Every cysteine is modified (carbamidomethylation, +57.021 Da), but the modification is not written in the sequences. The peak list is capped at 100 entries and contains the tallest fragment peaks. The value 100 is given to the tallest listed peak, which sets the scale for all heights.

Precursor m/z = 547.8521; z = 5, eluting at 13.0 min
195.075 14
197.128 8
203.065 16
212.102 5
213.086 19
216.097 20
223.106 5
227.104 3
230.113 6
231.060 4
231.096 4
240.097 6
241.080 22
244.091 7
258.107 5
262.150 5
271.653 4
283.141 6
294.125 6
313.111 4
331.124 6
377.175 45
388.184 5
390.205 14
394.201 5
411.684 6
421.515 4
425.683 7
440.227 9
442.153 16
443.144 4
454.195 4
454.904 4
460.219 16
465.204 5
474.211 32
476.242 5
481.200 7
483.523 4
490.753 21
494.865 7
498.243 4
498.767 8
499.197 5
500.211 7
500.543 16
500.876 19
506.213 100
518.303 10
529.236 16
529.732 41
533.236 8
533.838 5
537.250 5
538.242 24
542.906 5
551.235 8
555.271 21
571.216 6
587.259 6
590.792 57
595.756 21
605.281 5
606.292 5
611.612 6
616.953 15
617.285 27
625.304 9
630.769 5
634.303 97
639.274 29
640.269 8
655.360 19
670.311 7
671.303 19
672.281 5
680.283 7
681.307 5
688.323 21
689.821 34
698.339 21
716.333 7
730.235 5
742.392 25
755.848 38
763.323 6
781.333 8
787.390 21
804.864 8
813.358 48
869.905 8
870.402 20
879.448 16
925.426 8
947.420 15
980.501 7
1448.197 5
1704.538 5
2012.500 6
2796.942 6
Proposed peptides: {"GKDSYETSQLDDQSAETHSHKQSR picked at isotope +1": 0.90}
Mods: none
Elemental formula: C110H172N36O46
Monoisotopic mass: 2733.2226 Da
Organism: Homo sapiens
Observed mass: 2734.224 Da (M+1 peak)
Fragment assignments:
  262.150 y2+
  390.205 y3+
  518.303 y4+
  655.360 y5+
  742.392 y6+
  879.448 y7+
  440.227 y7++
  980.501 y8+
  490.753 y8++
  555.271 y9++
  590.792 y10++
  394.201 y10+++
  634.303 y11++
  698.339 y12++
  755.848 y13++
  869.905 y15++
  388.184 b4+
  680.283 b6+
  781.333 b7+
  813.358 b15++
  625.304 y11-H2O++
  689.821 y12-NH3++
  925.426 y16-NH3++
  283.141 b3-H2O+
  533.236 b5-H2O+
  763.323 b7-H2O+
  425.683 b8-H2O++
  313.111 int. DQS-H2O
  331.124 int. DQS
  870.402 y15++ isotope

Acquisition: The sample material stems from Homo sapiens. Conditions of this sample: material: urine; method: MStern blot, Q Exactive, 75 min gradient, DDA. Digestion was done with trypsin. Fragmentation was done with HCD.